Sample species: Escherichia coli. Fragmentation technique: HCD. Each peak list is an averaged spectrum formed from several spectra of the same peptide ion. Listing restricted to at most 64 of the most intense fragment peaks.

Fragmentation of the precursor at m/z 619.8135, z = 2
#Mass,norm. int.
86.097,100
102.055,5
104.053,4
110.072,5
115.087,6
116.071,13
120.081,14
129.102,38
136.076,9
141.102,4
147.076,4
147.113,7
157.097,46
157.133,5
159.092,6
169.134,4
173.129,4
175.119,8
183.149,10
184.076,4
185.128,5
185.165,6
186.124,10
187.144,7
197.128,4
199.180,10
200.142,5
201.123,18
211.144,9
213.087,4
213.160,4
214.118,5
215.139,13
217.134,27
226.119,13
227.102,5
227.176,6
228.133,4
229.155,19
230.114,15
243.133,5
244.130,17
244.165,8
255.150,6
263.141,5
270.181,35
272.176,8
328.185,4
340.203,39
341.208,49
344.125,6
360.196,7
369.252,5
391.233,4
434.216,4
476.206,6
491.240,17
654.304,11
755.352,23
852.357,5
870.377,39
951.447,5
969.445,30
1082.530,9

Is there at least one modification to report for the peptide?
Yes, carbamylation on the N-terminus.

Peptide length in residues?
It has 11 residues.

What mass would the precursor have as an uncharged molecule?
Evaluating 2 × (m/z − 1.00728) gives 1237.612 Da.

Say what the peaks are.
mz,ion
175.119,y1 +R
434.216,y4 +GMA
491.240,y5 +G
654.304,y6 +Y
755.352,y7 +T
870.377,y8 +D
969.445,y9 +V
1082.530,y10 +I
157.097,b1 +(carb)-I
270.181,b2 +I
369.252,b3 +V
129.102,a1
185.165,internal-IV-CO
213.160,internal-IV
328.185,internal-IVD
86.097,imm. L/I
104.053,imm. M
136.076,imm. Y

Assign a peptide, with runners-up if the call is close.
(carb)-IIVDTYGGMAR
Estimated probability: 99%

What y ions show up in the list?
y1, y4, y5, y6, y7, y8, y9 and y10.

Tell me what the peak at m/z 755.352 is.
m/z 755.352 is due to y7, that is, the last 7 residues (TYGGMAR), charge 1+.

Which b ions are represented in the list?
b1, b2 and b3.

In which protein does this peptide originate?
S-adenosylmethionine synthase (metK, P0A817), residues 247 to 257.